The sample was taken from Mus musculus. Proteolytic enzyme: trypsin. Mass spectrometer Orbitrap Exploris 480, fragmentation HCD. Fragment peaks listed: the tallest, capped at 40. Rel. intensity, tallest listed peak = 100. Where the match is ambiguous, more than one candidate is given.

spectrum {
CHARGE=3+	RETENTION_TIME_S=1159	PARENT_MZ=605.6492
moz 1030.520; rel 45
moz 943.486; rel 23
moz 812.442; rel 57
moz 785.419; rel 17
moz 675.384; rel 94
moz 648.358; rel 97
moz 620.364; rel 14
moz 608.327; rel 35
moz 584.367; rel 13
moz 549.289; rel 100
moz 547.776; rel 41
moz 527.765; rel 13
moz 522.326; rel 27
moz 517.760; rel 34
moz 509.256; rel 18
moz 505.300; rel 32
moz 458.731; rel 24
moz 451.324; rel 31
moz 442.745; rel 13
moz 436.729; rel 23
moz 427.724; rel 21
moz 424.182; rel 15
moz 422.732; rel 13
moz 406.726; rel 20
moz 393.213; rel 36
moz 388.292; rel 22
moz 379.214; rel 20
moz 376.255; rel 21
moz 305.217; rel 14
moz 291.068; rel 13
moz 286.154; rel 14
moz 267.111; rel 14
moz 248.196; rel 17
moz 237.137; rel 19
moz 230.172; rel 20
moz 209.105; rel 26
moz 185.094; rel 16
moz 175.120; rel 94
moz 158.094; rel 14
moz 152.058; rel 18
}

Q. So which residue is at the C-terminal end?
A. It is arginine (R).

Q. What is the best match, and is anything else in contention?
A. (tmtpro)-EDVHSMHASTLQR - firm

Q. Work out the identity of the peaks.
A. 158.09 is y1-NH3 | 175.12 is y1 | 209.11 is internal HA | 237.14 is internal VH | 286.15 is y2-NH3 | 305.22 is cleaved tag | 393.21 is b4^2 | 406.73 is y7^2 | 427.72 is b5-H2O^2 | 436.73 is b5^2 | 549.29 is b2 | 620.36 is a3 | 648.36 is b3 | 675.38 is y6 | 785.42 is b4 | 812.44 is y7 | 943.49 is y8 | 1030.52 is y9

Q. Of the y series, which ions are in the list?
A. y1, y6, y7, y8 and y9.

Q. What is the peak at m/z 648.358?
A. The peak at m/z 648.358 belongs to b3, i.e. the first 3 residues (EDV), charge 1+.